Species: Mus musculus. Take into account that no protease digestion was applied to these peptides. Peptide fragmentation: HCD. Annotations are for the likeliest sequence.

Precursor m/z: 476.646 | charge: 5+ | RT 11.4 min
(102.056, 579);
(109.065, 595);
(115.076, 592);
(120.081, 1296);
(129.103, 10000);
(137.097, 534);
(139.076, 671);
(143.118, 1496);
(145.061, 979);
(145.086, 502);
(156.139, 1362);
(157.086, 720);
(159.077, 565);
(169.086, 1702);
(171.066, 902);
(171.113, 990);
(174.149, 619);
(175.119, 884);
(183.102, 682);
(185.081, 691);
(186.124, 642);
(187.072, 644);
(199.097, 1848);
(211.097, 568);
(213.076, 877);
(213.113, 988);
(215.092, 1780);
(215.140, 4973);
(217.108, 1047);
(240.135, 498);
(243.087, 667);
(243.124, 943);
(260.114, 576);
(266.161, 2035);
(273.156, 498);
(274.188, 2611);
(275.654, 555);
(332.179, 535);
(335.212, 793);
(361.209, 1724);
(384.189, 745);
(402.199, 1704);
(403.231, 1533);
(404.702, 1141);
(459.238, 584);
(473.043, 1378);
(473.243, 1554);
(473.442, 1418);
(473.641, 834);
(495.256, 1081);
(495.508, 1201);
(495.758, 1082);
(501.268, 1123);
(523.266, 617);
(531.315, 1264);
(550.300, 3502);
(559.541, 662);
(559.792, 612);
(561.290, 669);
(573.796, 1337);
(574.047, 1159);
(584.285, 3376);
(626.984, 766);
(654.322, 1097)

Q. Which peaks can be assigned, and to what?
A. 175.119: y(1) +R, 274.188: y(2) +V, 403.231: y(3) +E, 550.300: y(4) +F, 275.654: y(4)^2, 561.290: y(9)^2, 654.322: y(11)^2 +GE, 584.285: y(15)^3, 626.984: y(16)^3 +K, 459.238: y(20)^5, 145.061: b(2) +SG, 273.156: b(3) +K, 402.199: b(4) +E, 501.268: b(5) +V, 495.758: y(8)-NH3^2, 384.189: b(4)-H2O, 473.043: precursor-H2O^5, 473.243: precursor-NH3^5, 102.056: immonium E, 120.081: immonium F, 473.442: precursor-NH3^5 13C, 473.641: precursor-NH3^5 13C2

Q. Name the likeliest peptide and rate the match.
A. SGKEVKGEEKGENQNSKFEVR
Confidence: firm